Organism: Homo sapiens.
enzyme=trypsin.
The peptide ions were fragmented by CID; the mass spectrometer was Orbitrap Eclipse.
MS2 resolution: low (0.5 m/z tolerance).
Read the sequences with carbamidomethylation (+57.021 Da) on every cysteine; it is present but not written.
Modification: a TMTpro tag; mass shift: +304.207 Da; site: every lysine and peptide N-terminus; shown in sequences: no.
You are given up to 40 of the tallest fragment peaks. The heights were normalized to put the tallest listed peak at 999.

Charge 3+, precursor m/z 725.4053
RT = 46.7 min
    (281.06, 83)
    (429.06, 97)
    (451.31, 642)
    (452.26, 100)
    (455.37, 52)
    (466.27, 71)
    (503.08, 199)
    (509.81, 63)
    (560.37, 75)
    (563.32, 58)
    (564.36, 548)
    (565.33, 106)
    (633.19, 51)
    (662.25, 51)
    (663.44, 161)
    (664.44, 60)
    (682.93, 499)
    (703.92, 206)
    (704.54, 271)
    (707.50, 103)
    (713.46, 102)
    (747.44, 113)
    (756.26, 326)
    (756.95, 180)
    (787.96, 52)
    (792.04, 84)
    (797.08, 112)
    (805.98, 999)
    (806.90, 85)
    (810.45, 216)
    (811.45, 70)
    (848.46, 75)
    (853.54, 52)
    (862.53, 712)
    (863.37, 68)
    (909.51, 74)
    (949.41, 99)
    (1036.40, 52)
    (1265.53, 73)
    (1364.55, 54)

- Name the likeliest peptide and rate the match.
  AEGGGATTSTQVM[Oxidation]VIK, probability 0.99

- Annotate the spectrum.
  451.31 (y1) | 452.26 (y1 iso1) | 455.37 (y5 2+) | 466.27 (b8-H2O 2+) | 509.81 (b9-H2O 2+) | 560.37 (b10-H2O 2+) | 564.36 (y2) | 565.33 (y2 iso1) | 633.19 (b11 2+) | 663.44 (y3) | 664.44 (y3 iso1) | 682.93 (b12 2+) | 747.44 (b6 or b13-H2O 2+) | 756.26 (b13 2+) | 797.08 (b14-H2O 2+) | 805.98 (b14 2+) | 810.45 (y4) | 811.45 (y4 iso1) | 848.46 (b7) | 853.54 (b15-H2O 2+) | 862.53 (b15 2+) | 909.51 (y5) | 949.41 (b8) | 1036.40 (b9) | 1265.53 (b11) | 1364.55 (b12)

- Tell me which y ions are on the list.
  y1, y2, y3, y4 and y5.